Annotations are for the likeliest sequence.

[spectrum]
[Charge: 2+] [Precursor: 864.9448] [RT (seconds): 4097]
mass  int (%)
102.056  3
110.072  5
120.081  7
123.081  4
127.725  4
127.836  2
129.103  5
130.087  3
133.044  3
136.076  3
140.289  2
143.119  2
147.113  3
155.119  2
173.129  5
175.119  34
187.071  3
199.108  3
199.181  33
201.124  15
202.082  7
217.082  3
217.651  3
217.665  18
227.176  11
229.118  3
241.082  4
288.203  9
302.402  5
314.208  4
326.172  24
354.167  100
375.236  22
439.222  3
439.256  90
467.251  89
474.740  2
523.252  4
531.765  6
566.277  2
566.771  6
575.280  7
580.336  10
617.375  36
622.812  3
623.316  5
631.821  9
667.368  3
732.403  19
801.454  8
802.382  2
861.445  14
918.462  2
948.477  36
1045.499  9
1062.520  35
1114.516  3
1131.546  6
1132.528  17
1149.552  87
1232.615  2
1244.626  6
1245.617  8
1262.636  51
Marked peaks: 102.056 immonium E; 173.129 int LS-CO; 175.119 y1; 199.181 int LI-CO; 201.124 int LS; 202.082 int SN; 217.082 int SE; 227.176 int LI; 241.082 b2; 288.203 y2; 314.208 int ILS; 326.172 a3; 354.167 b3; 375.236 y3; 439.256 a4; 467.251 b4; 474.740 y7++; 523.252 y8-NH3++; 531.765 y8++; 566.277 y9-H2O++; 566.771 y9-NH3++; 575.280 y9++; 580.336 b5; 617.375 y4; 622.812 y10-H2O++; 631.821 y10++; 667.368 b6; 732.403 y5; 861.445 y6; 948.477 y7; 1045.499 y8-NH3; 1062.520 y8; 1131.546 y9-H2O; 1132.528 y9-NH3; 1149.552 y9; 1244.626 y10-H2O; 1245.617 y10-NH3; 1262.636 y10
Putative peptide: [Gln->pyro-Glu]-QELILSNSEDK[GG]SIR
Confidence in the match: 99%
Modifications: cyclisation to pyroglutamate on the N-terminus and a diglycine remnant of ubiquitin on K11 | Molecular formula: C72H121N21O28 | Calculated monoisotopic mass: 1727.8690 Da | Precursor error: +3.5 ppm | Intensity explained: 89% | Species: Homo sapiens | Residues the ladder does not order: Q1-E2

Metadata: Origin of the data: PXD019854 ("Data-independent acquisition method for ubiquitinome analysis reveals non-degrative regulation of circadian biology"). The origin of the sample is Homo sapiens. Conditions of this sample: strain: U2OS; material: cells; treatment: MG132 (proteasome inhibitor); dose: 10 µM; time: 4 h; medium: DMEM with 10% fetal bovine serum; extract: diGly (K-ε-GG) antibody enrichment; fraction: pool P1. Proteolysis: trypsin. The fragmentation method was HCD, and the measurements were made on Q Exactive.